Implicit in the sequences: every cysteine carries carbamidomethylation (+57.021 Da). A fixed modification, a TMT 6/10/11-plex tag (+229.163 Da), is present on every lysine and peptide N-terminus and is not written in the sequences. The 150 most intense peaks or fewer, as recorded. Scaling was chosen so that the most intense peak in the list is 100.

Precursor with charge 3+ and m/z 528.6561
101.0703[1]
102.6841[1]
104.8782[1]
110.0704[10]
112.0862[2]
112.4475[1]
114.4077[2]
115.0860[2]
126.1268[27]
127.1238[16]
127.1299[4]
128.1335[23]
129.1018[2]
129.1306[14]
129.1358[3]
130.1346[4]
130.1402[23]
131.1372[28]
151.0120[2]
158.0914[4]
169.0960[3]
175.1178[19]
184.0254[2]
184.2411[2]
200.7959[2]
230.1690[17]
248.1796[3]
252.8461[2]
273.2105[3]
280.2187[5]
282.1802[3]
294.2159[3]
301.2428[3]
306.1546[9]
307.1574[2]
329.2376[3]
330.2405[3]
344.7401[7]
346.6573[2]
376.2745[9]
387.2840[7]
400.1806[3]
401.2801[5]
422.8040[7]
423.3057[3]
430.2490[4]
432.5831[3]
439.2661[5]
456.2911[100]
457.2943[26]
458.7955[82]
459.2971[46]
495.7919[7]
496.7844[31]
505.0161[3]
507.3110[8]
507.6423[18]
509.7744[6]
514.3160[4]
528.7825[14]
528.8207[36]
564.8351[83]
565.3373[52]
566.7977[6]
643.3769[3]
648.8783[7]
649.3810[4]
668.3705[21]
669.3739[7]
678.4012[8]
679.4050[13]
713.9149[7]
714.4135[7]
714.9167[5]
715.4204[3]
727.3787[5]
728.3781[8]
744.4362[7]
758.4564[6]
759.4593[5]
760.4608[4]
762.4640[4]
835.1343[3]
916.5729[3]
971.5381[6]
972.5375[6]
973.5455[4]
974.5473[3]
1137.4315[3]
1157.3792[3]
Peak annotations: 175.1178 -> y1+ +R, 456.2911 -> y4+ +PAI, 668.3705 -> y6+ +PD, 294.2159 -> b1++ +K, 344.7401 -> b2++ +T, 401.2801 -> b3++ +L, 916.5729 -> b4+ +D, 458.7955 -> b4++, 564.8351 -> b6++ +PD, 648.8783 -> b8++ +PA, 158.0914 -> y1-NH3+, 439.2661 -> y4-NH3+, 169.0960 -> int(PA), 282.1802 -> int(PAI), 112.0862 -> R-NH3 immonium, 230.1690 -> tag ion, 126.1268 -> reporter ion, 127.1238 -> reporter ion, 127.1299 -> reporter ion, 128.1335 -> reporter ion, 129.1306 -> reporter ion, 129.1358 -> reporter ion, 130.1346 -> reporter ion, 130.1402 -> reporter ion, 131.1372 -> reporter ion, 457.2943 -> y4+ M+1, 459.2971 -> b4++ M+1, 565.3373 -> b6++ M+1, 649.3810 -> b8++ M+1, 669.3739 -> y6+ M+1
Proposed peptides:
1. KTLDPDPAIR (99%)
Modifications: only the fixed ones
Chemical formula: C65[13C]8H124N16[15N]2O20
Explained intensity: 65%
Protein's organism: Felis catus
Precursor neutral mass: 1582.946 Da
Residues whose order the peaks leave open: P5-D6, P7-A8

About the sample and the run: Taxon: Felis catus. Enzyme used for proteolysis: trypsin. Instrument: Orbitrap Fusion Lumos.